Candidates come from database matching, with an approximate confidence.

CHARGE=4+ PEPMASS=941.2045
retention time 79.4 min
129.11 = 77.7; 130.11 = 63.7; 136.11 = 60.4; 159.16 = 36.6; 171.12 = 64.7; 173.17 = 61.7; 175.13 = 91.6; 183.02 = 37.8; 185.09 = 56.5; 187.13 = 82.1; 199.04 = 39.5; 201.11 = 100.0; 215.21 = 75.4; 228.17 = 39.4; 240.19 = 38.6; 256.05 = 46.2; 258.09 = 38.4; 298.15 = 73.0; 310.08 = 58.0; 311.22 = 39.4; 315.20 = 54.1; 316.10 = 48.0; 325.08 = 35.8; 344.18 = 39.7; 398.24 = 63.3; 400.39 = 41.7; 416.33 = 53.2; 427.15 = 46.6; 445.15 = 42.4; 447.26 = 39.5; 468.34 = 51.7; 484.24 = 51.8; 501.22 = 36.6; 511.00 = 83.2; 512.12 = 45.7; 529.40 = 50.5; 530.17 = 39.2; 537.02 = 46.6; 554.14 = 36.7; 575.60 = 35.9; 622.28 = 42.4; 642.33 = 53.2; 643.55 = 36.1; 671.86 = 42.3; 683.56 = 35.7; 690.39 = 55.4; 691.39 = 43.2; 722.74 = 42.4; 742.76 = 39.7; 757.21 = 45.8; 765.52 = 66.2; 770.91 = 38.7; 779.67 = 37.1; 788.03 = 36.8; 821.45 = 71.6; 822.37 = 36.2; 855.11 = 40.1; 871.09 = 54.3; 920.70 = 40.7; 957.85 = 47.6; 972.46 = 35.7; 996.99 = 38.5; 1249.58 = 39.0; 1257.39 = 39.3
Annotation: y3 +HYK 447.26, y5 +NE 690.39, y6 +M 821.45, y11 1249.58, b2 +AE 201.11, b3 +N 315.20, b4 +T 416.33, b5 +I 529.40, b14(2+) 779.67, b23(2+) 1257.39, a2 173.17, imm(Y) 136.11, imm(W) 159.16, y6+i 822.37
Peptide candidates:
1. AENTIKWDKDADGIVTLTLDDPTGSANVMNEHYK | fairly confident
PTMs: none; Formula: C162H253N43O58S; Monoisotopic mass: 3760.7890 Da; Matched intensity: 23%; Bonds covered: 9 of 33; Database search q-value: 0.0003; Source protein: 3-hydroxyacyl-CoA dehydrogenase (MSMEG_5720, A0R465); Observed mass: 3760.789 Da; Order not shown by the fragments: A1-E2, K6-I14, V15-T23, G24-V28, N30-E31, H32-K34

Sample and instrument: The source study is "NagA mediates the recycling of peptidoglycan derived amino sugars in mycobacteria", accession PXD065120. The specimen is from Mycolicibacterium smegmatis. Experimental condition: material: whole cells; medium: Middlebrook 7H9; time: mid-exponential phase (OD600 0.8); genotype: wild type. Protease for the digest: trypsin. Acquired on Orbitrap Fusion. Fragment m/z values are accurate only to about 0.5.